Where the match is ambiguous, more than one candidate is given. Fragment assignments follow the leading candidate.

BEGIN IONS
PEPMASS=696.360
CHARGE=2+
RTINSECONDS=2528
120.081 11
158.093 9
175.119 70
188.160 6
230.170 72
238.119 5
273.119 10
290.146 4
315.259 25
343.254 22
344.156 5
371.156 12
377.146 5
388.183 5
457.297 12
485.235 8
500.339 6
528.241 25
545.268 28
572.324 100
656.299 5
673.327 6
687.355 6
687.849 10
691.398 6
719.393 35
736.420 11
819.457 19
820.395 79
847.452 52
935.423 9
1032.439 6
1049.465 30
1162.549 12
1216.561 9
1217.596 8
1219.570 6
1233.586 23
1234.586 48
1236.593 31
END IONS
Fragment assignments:
m/z 120.081: F immonium
m/z 158.093: y1-NH3
m/z 175.119: y1
m/z 230.170: cleaved tag
m/z 273.119: y2-NH3
m/z 290.146: y2
m/z 315.259: a1
m/z 343.254: b1
m/z 344.156: y3-NH3
m/z 371.156: internal PSAD
m/z 377.146: internal NDF
m/z 457.297: b2
m/z 528.241: y5-NH3
m/z 545.268: y5
m/z 572.324: b3
m/z 656.299: y6-NH3
m/z 673.327: y6
m/z 687.355: parent-H2O++
m/z 687.849: parent-NH3++
m/z 691.398: a4
m/z 719.393: b4
m/z 819.457: a5
m/z 820.395: y7
m/z 847.452: b5
m/z 935.423: y8
m/z 1032.439: y9-NH3
m/z 1049.465: y9
m/z 1217.596: b9
Potential peptides:
1) [+229.1629]-INDFQPSADR, 99%
Modified residues: a TMT 6/10/11-plex tag on the N-terminus; Theoretical neutral mass: 1390.7044 Da; Intensity explained: 80%; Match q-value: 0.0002; Protein: Glucosamine-6-phosphate deaminase (Gnpda, Q9VMP9); Protein positions: 24-33; Residues the ladder does not order: P6-A8

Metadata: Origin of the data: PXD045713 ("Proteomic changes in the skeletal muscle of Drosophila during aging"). The material is from Drosophila melanogaster. Conditions of this sample: run type: fraction series; strain: w1118; material: thorax (skeletal muscle), male; mixed conditions: age 1 week and 8 weeks; fraction: 13. The peptides result from digestion with trypsin. The fragmentation method was HCD, and the measurements were made on Orbitrap Fusion.